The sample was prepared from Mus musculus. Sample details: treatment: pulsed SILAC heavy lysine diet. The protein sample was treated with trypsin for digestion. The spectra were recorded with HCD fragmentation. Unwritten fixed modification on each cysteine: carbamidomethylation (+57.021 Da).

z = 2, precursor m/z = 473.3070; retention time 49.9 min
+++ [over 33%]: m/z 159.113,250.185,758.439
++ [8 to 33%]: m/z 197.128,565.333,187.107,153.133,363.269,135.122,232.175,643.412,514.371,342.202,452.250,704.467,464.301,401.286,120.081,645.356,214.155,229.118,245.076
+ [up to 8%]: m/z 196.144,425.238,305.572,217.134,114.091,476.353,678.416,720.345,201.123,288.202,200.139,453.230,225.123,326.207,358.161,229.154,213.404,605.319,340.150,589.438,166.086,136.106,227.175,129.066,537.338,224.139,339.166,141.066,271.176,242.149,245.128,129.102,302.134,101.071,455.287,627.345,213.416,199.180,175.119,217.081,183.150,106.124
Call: QLDLLLPK[Label:13C(6)] - 0.99
Modified residues: a heavy SILAC label on K8 | Theoretical neutral mass: 944.6002 Da | Error: -0.8 ppm | Bond coverage: 6 of 7 | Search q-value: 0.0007 | Source protein: Prostacyclin synthase (Ptgis, O35074) | Location: 210-217 | Taxon: Mus musculus | Precursor neutral mass: 944.599 Da
Peaks accounted for:
y1+ +K[Label:13C(6)] 153.133
y2+ +P 250.185
y3+ +L 363.269
y4+ +L 476.353
y5+ +L 589.438
y6+ +D 704.467
b2+ +QL 242.149
y1-H2O+ 135.122
y1-NH3+ 136.106
y2-H2O+ 232.175
b2-H2O+ 224.139
b2-NH3+ 225.123
b3-H2O+ 339.166
b3-NH3+ 340.150
b4-H2O+ 452.250
b4-NH3+ 453.230
b5-H2O+ 565.333
b6-H2O+ 678.416
a1+ 101.071
a2+ 214.155
precursor-H2O++ 464.301
internal-LDL 342.202
internal-LDLL 455.287